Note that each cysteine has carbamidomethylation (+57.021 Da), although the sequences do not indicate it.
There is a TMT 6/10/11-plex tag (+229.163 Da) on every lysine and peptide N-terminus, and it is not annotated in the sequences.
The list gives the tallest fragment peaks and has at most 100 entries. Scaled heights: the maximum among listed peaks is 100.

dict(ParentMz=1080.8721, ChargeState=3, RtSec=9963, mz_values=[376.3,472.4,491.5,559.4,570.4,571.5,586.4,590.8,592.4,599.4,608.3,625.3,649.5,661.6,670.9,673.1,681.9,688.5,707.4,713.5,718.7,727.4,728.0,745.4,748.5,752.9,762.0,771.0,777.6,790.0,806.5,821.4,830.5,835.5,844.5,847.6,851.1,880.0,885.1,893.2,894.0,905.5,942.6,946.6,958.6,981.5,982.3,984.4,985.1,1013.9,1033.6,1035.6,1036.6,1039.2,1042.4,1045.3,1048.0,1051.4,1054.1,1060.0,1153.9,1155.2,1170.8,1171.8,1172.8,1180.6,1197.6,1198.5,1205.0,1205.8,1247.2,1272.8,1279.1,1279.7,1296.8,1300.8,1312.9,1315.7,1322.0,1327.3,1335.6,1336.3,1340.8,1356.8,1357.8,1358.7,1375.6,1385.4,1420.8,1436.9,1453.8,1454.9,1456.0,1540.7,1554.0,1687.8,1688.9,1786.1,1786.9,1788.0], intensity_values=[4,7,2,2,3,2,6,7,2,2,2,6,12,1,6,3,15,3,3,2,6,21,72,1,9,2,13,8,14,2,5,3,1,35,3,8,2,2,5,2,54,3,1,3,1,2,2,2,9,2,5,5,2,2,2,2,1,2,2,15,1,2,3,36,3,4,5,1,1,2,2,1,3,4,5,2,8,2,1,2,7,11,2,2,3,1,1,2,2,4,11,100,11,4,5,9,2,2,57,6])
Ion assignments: 376.3 -> y1, 472.4 -> b2, 559.4 -> b3, 586.4 -> y9++, 649.5 -> y4, 688.5 -> b4, 727.4 -> b5-H2O or b10++, 728.0 -> y12++, 748.5 -> y5, 762.0 -> b11-H2O++, 777.6 -> y13++, 835.5 -> b12-H2O++, 844.5 -> b12++, 847.6 -> y6, 851.1 -> y14++, 894.0 -> b13++, 905.5 -> b6, 946.6 -> y7, 1033.6 -> b7, 1035.6 -> b16++, 1171.8 -> y9, 1172.8 -> y9 iso1, 1180.6 -> b8, 1197.6 -> b19++, 1247.2 -> b20++, 1296.8 -> b21++, 1357.8 -> y11, 1358.7 -> y11 iso1, 1436.9 -> y12-H2O, 1453.8 -> b10, 1454.9 -> y12, 1456.0 -> y12 iso1, 1540.7 -> b11, 1554.0 -> y13, 1687.8 -> b12, 1688.9 -> b12 iso1, 1786.9 -> b13
Proposed peptides:
  EISEGCQM[Oxidation]CLSFVPGEPQVVVGTDK: 99%
Mods: oxidation on M8 | Theoretical neutral mass: 3239.5918 Da | Intensity explained: 72% | Cleavages seen: 17 of 24 | From protein: Chromosome-associated kinesin KIF4A (KIF4A, O95239) | Residues: 23-47

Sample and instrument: The sample originates from Homo sapiens. Sample details: run type: fraction series; strain: Jurkat; material: cells; health: T-cell acute lymphoblastic leukemia cell line; time: 4 hours; tmt channels: vehicle (DMSO) x3, ALV1 1 µM, ALV2 1 µM; fraction: 16. The peptides result from digestion with trypsin. Mass spectrometer: Orbitrap Fusion Lumos. Fragmentation method: CID. Fragment masses are of low resolution, good to about 0.5 m/z.